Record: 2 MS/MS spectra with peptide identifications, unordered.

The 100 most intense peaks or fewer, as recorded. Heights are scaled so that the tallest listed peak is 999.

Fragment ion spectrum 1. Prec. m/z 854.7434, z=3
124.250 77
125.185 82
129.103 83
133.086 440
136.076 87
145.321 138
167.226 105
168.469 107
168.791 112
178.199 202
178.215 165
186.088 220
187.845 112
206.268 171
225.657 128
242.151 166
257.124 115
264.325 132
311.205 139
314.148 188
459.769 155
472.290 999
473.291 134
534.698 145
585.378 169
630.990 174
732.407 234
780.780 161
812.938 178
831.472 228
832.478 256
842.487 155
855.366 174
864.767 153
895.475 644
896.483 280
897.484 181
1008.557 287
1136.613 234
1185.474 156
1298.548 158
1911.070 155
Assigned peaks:
ion	m/z
y4+	472.29
y5+	585.38
y6+	732.41
y7+	895.48
y8+	1008.56
y9+	1136.61
b2+	186.09
b4+	314.15
b11+	1185.47
b12+	1298.55
y7-CH4SO+	831.47
int(IQ)	242.15
int(QQ)	257.12
imm. Y	136.08
y4+ 13C	473.29
y7+ 13C	896.48
y7+ 13C2	897.48
Peptide candidates:
#1 NAGATC[Carbamidomethyl]YM[Oxidation]NSVIQQLYM[Oxidation]IPSIR	0.90
Cleavages seen: 10 of 21
Residues the ladder does not order: N1-A2, G3-A4, T5-V11, P19-R22

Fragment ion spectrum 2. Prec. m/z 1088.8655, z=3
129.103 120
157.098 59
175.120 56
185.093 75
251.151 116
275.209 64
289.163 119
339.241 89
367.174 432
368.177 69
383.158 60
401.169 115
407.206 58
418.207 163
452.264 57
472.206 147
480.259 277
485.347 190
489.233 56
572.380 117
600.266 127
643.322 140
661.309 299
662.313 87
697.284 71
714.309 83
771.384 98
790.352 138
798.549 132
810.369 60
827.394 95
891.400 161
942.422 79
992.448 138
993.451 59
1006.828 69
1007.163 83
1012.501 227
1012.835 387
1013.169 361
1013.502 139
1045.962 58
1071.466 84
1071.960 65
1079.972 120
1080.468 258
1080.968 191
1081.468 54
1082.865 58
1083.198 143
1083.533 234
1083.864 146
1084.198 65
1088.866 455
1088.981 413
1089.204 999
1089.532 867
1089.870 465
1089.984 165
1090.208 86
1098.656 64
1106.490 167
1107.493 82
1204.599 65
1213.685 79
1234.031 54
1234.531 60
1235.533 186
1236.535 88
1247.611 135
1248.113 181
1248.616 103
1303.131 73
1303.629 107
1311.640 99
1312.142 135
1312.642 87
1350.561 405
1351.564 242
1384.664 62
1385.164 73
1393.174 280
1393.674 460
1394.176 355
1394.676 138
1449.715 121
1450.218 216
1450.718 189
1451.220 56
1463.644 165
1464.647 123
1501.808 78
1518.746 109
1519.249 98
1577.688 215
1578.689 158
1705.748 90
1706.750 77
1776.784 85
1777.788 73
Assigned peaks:
ion	m/z
y2+	275.21
y4+	485.35
y5+	572.38
y7+	798.55
y10+	1098.66
y11+	1213.69
y13+	1501.81
y23++	1247.61
y24++	1311.64
y25++	1393.17
y26++	1449.72
y27+++	1012.50
b3+	367.17
b4+	480.26
b5+	643.32
b6+	771.38
b22++	1234.03
y1-H2O+	129.10
y24-NH3++	1303.13
y25-NH3++	1384.66
a4+	452.26
precursor-H2O+++	1082.87
precursor-NH3+++	1083.20
precursor+++	1088.87
int(PLK)	339.24
b3+ 13C	368.18
y27+++ 13C	1012.84
y27+++ 13C2	1013.17
y27+++ 13C3	1013.50
precursor-NH3+++ 13C	1083.53
precursor-NH3+++ 13C2	1083.86
precursor-NH3+++ 13C3	1084.20
precursor+++ 13C	1089.20
precursor+++ 13C2	1089.53
precursor+++ 13C3	1089.87
b22++ 13C	1234.53
y23++ 13C	1248.11
y23++ 13C2	1248.62
y24-NH3++ 13C	1303.63
y24++ 13C	1312.14
y24++ 13C2	1312.64
y25-NH3++ 13C	1385.16
y25++ 13C	1393.67
y25++ 13C2	1394.18
y25++ 13C3	1394.68
y26++ 13C	1450.22
y26++ 13C2	1450.72
y26++ 13C3	1451.22
Peptide candidates:
#1 TQHLYQSNENSSSSSIC[Carbamidomethyl]KDNADLLSPLKK	0.99
Cleavages seen: 12 of 28
Protein match: Histone-lysine N-methyltransferase SETD5 (SETD5, Q9C0A6)
Residues the ladder does not order: T1-Q2, S7-I16, C17-K18, N20-D22, P26-L27

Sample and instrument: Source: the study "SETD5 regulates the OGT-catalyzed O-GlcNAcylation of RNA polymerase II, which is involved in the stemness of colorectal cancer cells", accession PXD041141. Origin (species): Homo sapiens. Conditions of this sample: strain: HEK293T; material: cells, anti-FLAG immunoprecipitate (SETD5 gel band); genotype: Flag-SETD5 and OGT overexpression; treatment: Thiamet-G (OGA inhibitor); extract: anti-FLAG immunoprecipitation, in-gel tryptic digest. Proteolysis was carried out with trypsin. The fragmentation method was HCD, and the measurements were made on Orbitrap Fusion Lumos.